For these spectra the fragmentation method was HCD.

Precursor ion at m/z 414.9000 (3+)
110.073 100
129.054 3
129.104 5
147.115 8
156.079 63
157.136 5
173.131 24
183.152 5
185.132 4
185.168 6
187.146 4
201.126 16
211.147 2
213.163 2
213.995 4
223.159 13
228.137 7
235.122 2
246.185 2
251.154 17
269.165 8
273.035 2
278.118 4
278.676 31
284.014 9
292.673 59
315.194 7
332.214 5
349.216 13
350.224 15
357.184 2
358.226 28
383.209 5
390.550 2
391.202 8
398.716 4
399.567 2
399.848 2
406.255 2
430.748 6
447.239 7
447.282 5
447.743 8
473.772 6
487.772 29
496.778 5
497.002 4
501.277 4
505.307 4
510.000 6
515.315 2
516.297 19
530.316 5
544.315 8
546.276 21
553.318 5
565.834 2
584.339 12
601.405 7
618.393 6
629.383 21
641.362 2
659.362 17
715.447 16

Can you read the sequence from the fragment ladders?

Precursor record: m/z 414.9000 | charge 3+ | neutral mass 1241.678 Da.

y fragments, read from the C-terminus, starting with one water and one proton (19.018):
y1 156.079: +137.061 = H
y2 269.165: +113.086 = L/I
y3 383.209: +114.044 = N
y4 546.276: +163.067 = Y
y5 659.362: +113.086 = L/I
From: last y ion; to: whole peptide (MH+); difference: 583.32 = a gap, left open

The b ladder begins at 1.007 (a proton) and is read from the N-terminus:
b2 251.154: +250.147 = tentatively H + L/I, order unknown
b3 350.224: +99.070 = V
b4 447.282: +97.058 = P
b5 584.339: +137.057 = H

These steps get as far as [250.147]VPHLYNLH, leaving the gaps open. Each L may be isoleucine.

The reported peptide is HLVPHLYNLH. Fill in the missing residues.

- HL: calculated 250.143, observed 250.147
Peptide mass: 1241.667 Da (calculated).

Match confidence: 99%
Ion assignments:
110.073: imm H
156.079: y1
292.673: b5²⁺
487.772: b8²⁺
546.276: y4
659.362: y5
251.154: b2
350.224: b3
349.216: b6²⁺
223.159: a2
584.339: b5
269.165: y2
391.202: int. LYN
544.315: b9²⁺
228.137: int. NL
447.239: y7²⁺
185.168: int. LV-CO
430.748: b7²⁺
332.214: b3-H2O
496.778: y8²⁺
447.282: b4
383.209: y3
553.318: y9²⁺
398.716: y6²⁺
278.118: int. YN
235.122: int. PH
213.163: int. LV